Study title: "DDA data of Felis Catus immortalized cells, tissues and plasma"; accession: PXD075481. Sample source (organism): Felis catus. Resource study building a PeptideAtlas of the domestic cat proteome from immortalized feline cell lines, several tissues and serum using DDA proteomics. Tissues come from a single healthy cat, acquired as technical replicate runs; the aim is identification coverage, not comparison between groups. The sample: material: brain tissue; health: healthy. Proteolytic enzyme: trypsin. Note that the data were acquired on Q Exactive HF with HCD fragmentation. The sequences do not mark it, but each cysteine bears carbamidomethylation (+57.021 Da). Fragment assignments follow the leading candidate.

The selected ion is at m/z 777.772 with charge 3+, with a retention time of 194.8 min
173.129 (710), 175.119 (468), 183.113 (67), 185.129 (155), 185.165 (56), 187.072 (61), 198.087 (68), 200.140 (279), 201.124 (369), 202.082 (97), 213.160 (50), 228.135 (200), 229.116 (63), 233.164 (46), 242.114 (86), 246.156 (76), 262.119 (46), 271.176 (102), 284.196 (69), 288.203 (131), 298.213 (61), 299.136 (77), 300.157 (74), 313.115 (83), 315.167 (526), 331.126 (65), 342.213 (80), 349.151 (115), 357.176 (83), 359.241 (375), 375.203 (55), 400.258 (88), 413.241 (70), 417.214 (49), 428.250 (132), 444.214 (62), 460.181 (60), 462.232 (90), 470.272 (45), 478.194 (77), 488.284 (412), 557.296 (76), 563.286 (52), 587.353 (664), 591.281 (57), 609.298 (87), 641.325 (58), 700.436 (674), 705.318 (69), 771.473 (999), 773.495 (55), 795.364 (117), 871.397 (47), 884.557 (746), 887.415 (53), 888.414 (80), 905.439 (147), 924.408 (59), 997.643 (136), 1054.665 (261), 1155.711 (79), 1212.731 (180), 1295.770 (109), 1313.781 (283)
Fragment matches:
y1: 175.119
y2: 288.203
y3: 359.241
y4: 488.284
y5: 587.353
y6: 700.436
y7: 771.473
y8: 884.557
y9: 997.643
y10: 1054.665
y11: 1155.711
y12: 1212.731
y13: 1313.781
b2: 201.124
b3: 315.167
b4: 428.250
b5: 557.296
b8: 905.439
y2-NH3: 271.176
y3-NH3: 342.213
y4-H2O: 470.272
y13-H2O: 1295.770
b2-H2O: 183.113
b8-NH3: 888.414
a2: 173.129
a4: 400.258
int. LA: 185.129
int. LV-CO: 185.165
int. LN-CO: 200.140
int. SN: 202.082
int. LV: 213.160
int. LN: 228.135
int. NF: 262.119
int. GIL: 284.196
int. ILA: 298.213
int. VEA: 300.157
int. ESN-H2O: 313.115
int. ESN: 331.126
int. SNF: 349.151
int. NIE: 357.176
int. NFI: 375.203
int. ALVE: 413.241
int. ESNF: 478.194
Candidate peptides:
1. SLNIESNFITGTGILALVEALR (confidence 0.99)
Modifications: none | Protein: Tropomodulin 2 (NANS, A0ABI7ZNR4) | Location: 346-367 | Residues whose order the peaks leave open: S1-L2, S6-F8
Looks chimeric with: AFVHWYVGEGMEEGEFSEAR, charge 3, m/z 777.35; its peaks: y2 246.156, y4 462.232, y5 609.298, b5 641.325, y7 795.364, y8 924.408